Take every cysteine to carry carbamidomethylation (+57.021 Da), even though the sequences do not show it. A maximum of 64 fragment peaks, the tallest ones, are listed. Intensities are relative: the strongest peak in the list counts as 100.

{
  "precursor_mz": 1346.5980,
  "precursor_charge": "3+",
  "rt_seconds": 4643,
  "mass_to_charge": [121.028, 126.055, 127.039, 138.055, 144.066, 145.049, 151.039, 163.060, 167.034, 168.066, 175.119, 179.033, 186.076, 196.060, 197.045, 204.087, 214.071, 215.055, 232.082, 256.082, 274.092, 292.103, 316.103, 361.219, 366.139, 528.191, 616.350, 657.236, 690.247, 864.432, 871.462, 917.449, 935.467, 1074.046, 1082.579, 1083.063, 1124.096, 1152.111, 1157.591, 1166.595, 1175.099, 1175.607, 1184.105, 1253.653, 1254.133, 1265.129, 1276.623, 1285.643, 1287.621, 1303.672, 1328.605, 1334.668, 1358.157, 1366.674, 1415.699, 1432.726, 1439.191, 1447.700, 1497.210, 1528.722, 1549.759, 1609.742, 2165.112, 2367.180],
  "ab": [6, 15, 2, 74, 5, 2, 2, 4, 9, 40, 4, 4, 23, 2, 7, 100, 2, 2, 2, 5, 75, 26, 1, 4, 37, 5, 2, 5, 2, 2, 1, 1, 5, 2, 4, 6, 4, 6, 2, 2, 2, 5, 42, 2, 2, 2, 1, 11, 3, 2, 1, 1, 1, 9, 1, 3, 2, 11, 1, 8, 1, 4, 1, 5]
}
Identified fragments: 138.055 is HexNAc fragment; 144.066 is HexNAc fragment; 168.066 is HexNAc-2H2O; 175.119 is y1; 186.076 is HexNAc-H2O; 204.087 is HexNAc; 274.092 is NeuAc-H2O; 292.103 is NeuAc; 361.219 is y3; 366.139 is HexHexNAc; 528.191 is Hex2HexNAc; 616.350 is b5; 657.236 is HexHexNAcNeuAc; 864.432 is b7; 917.449 is b8-H2O; 935.467 is b8; 1082.579 is Y0++; 1184.105 is Y1++; 1303.672 is b12; 1366.674 is Y3++; 1447.700 is Y4++; 1528.722 is Y5++
Leading candidate: KTLSWTM[Oxidation]APSALGVMN[Glycan:HexNAc3Hex6NeuAc1]VSVR at M+1 (strong, 90%)
PTMs: oxidation on M7 and an N-glycan of composition HexNAc3Hex6NeuAc1 on N16
Elemental formula: C165H274N30O81S2
Theoretical neutral mass: 4035.7685 Da
Explained intensity: 77%
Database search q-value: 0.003
Neutral mass: 4036.772 Da (M+1 peak)

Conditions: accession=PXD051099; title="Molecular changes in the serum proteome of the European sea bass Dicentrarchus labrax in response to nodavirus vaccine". The sample analysed here came from Dicentrarchus labrax. The sample: material: blood serum. Digestion was done with trypsin. The mass spectrometer used for acquisition was Orbitrap Exploris 480.